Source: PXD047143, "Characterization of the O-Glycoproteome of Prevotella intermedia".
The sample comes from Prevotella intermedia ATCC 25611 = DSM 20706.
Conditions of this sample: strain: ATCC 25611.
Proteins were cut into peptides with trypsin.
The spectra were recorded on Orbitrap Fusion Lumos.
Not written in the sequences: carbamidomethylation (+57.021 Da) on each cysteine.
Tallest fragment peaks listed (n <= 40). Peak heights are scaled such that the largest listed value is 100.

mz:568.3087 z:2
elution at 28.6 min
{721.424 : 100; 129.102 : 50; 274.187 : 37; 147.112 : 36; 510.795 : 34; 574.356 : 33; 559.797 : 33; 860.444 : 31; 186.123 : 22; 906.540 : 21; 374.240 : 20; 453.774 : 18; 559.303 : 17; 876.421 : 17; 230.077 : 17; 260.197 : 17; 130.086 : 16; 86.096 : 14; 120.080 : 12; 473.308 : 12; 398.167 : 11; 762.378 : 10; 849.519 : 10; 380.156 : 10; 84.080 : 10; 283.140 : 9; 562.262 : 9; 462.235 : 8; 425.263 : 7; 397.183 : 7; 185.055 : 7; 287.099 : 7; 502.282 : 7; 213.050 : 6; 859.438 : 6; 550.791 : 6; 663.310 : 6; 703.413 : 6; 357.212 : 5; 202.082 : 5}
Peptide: DNGKFTVNIK [confident]
Modified residues: none; Precursor error: -0.4 ppm; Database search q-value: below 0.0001; Observed mass: 1134.603 Da
Matched peaks: 147.112 y1, 260.197 y2, 374.240 y3, 473.308 y4, 574.356 y5, 721.424 y6, 849.519 y7, 425.263 y7²⁺, 906.540 y8, 453.774 y8²⁺, 510.795 y9²⁺, 230.077 b2, 287.099 b3, 562.262 b5, 663.310 b6, 762.378 b7, 876.421 b8, 129.102 y1-H2O, 130.086 y1-NH3, 357.212 y3-NH3, 703.413 y6-H2O, 502.282 y9-NH3²⁺, 213.050 b2-NH3, 397.183 b4-H2O, 398.167 b4-NH3, 202.082 a2, 559.303 precursor-H2O²⁺, 559.797 precursor-NH3²⁺, 186.123 int GK, 462.235 int FTVN, 84.080 imm(K-NH3), 86.096 imm(L/I), 120.080 imm(F)